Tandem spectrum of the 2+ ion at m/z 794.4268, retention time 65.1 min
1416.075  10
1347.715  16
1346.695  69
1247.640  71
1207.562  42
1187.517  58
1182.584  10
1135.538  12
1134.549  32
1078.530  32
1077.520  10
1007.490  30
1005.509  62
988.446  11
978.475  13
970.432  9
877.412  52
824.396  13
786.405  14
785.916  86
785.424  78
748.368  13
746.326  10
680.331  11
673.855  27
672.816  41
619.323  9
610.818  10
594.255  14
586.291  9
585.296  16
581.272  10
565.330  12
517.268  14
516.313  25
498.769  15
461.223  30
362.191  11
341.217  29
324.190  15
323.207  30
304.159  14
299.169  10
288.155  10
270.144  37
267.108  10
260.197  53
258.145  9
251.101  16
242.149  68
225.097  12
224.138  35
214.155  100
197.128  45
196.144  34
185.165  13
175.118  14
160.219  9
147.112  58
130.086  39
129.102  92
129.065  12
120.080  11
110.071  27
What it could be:
1) QIVLEKEETEELK: 0.99
Mods: none
Elemental formula: C69H118N16O26
Mass error: -0.8 ppm
Bond coverage: 9 of 12
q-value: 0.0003
Protein match: X-ray repair cross-complementing protein 6 (Xrcc6, P23475)
Residues: 324-336
Neutral mass: 1586.839 Da
Stretches of unproven order: Q1-I2, T9-E11
Interpreted peaks:
y1-18 129.102
y1-17 130.086
y1 147.112
a2 214.155
b2-18 224.138
b2 242.149
internal-EK 258.145
y2 260.197
b3-18 323.207
b3-17 324.190
b3 341.217
b5-18 565.330
y5 619.323
y11(2+) 673.855
y6 748.368
p-18(2+) 785.424
p-17(2+) 785.916
y7 877.412
y8 1005.509
y9 1134.549
b10-17 1182.584
y10 1247.640
y11 1346.695

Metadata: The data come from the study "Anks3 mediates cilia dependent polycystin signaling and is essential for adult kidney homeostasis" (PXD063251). This sample is of Mus musculus origin. Experimental condition: strain: Pkd1 flox/flox; Pax8rtTA; TetOCre; material: primary kidney cell culture; extract: anti-Anks3 immunoprecipitate, 75 kDa gel band. Enzymatic digestion was performed using trypsin. Data acquired on Q Exactive Plus.